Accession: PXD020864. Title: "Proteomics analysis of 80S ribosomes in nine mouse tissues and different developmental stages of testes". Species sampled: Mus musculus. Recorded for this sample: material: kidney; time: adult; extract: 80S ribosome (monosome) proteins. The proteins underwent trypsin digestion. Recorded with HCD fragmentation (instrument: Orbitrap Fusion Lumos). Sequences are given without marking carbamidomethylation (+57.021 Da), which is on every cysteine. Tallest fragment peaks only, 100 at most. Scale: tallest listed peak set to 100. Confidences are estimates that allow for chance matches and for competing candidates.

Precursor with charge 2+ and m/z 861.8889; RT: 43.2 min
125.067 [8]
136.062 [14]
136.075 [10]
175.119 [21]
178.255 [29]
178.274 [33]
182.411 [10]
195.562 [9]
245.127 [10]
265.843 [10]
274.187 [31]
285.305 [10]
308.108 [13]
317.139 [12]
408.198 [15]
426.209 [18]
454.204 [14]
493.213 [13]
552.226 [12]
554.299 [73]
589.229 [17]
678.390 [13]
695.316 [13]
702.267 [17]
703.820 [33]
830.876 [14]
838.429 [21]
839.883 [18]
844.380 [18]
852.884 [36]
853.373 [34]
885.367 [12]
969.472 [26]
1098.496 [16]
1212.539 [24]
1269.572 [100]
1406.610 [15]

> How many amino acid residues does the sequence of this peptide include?
Peptide length = 16 residues.

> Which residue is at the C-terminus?
Arginine, symbol R.

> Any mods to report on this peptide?
No, none.

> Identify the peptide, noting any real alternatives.
TGGTHGNEMCGVYLAR
Certainty: very strong

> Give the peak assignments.
y1: 175.12
y6: 678.39
y7: 838.43
y8: 969.47
y9: 1098.50
y10: 1212.54
y11: 1269.57
y12: 1406.61
y12++: 703.82
b5: 454.20
b9: 885.37
y12-NH3++: 695.32
b6-H2O: 493.21
a5: 426.21
precursor-H2O++: 852.88
precursor-NH3++: 853.37
imm(Y): 136.08

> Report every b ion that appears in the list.
b5 and b9.

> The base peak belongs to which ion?
m/z 1269.572, ion y11, the last 11 residues (GNEMCGVYLAR), charge 1+.

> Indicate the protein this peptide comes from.
N-acyl-aromatic-L-amino acid amidohydrolase (carboxylate-forming) (Acy3, Q91XE4), residues 17 to 32.

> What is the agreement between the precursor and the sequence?
m/z calculated: 861.8880. Resulting error: +1.1 ppm.